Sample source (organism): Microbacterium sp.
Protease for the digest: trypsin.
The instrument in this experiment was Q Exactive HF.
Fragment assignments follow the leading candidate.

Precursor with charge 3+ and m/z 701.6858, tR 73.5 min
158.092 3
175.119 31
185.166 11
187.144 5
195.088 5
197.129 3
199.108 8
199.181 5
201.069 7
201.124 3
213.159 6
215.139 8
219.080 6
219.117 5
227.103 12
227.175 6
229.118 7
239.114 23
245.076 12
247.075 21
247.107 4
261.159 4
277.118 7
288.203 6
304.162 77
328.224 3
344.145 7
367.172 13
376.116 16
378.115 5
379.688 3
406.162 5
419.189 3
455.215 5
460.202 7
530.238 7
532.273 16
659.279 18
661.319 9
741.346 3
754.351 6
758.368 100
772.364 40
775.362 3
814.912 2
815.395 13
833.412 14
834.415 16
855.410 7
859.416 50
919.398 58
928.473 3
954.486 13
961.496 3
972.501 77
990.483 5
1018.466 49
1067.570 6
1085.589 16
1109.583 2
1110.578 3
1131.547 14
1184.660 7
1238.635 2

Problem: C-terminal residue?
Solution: Arginine, R.

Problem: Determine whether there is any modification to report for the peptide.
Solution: Yes, it carries oxidation on M7.

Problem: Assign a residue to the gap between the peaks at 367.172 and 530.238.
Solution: A gap of 163.066 fits tyrosine (Y), residue mass 163.063.

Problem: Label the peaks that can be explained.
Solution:
y1 175.119
y2 304.162
y3 419.189
y4 532.273
y5 661.319
y6 758.368
y6 2+ 379.688
y7 859.416
y8 972.501
y9 1085.589
y10 1184.660
b2 239.114
b3 367.172
b4 530.238
b5 659.279
b6 772.364
b7 919.398
b7 2+ 460.202
b8 1018.466
b9 1131.547
y1-NH3 158.092
y6-NH3 741.346
y8-H2O 954.486
y9-H2O 1067.570
b6-H2O 754.351
b14-NH3 2+ 834.415
internal VI-CO 185.166
internal LT-CO 187.144
internal LT-H2O 197.129
internal TP 199.108
internal IL-CO 199.181
internal ID-CO 201.124
internal VI 213.159
internal LT 215.139
internal PE 227.103
internal IL 227.175
internal ID 229.118
internal DE 245.076
internal ILT 328.224
internal PEID 455.215

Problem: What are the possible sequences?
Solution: {"THQYELM[+15.9949]VILTPEIDER": "near certain"}